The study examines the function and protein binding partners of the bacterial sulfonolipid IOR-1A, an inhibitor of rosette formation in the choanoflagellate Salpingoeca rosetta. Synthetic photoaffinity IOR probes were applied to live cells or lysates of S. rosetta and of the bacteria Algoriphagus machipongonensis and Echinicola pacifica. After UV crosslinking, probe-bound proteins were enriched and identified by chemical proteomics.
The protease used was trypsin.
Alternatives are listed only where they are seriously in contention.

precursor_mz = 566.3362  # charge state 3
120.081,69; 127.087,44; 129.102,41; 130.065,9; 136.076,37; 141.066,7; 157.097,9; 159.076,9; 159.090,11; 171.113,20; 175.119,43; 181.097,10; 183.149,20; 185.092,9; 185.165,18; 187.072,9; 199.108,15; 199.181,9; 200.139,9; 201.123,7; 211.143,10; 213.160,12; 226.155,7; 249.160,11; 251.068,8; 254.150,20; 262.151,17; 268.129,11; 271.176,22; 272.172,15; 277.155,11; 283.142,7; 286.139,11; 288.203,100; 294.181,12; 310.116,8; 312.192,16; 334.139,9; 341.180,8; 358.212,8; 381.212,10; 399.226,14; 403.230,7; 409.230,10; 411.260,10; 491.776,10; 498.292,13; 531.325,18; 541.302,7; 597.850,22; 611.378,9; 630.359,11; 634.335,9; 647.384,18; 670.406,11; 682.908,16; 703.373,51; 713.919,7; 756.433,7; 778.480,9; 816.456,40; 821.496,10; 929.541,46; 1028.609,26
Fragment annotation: 175.119 is y1; 288.203 is y2; 403.230 is y3; 531.325 is y4; 703.373 is y6; 816.456 is y7; 929.541 is y8; 1028.609 is y9; 670.406 is y12^2; 713.919 is y13^2; 271.176 is b2; 358.212 is b3; 254.150 is b2-NH3; 127.087 is b2-H2O^2; 341.180 is b3-NH3; 157.097 is int(SP-CO); 171.113 is int(IG); 181.097 is int(PT-H2O); 185.092 is int(SP); 185.165 is int(LV-CO); 199.108 is int(PT); 213.160 is int(LV); 268.129 is int(SPT-H2O); 286.139 is int(SPT); 294.181 is int(PTL-H2O); 312.192 is int(PTL); 399.226 is int(SPTL); 411.260 is int(PTLV)
Rank 1: VK[Carbamyl]SPTLVLIGDKDLR [fairly confident]
Modifications: carbamylation on K2
Formula: C75H133N21O23
Theoretical neutral mass: 1695.9883 Da
Mass error: -0.9 ppm
Species: Salpingoeca rosetta
Precursor neutral mass: 1695.987 Da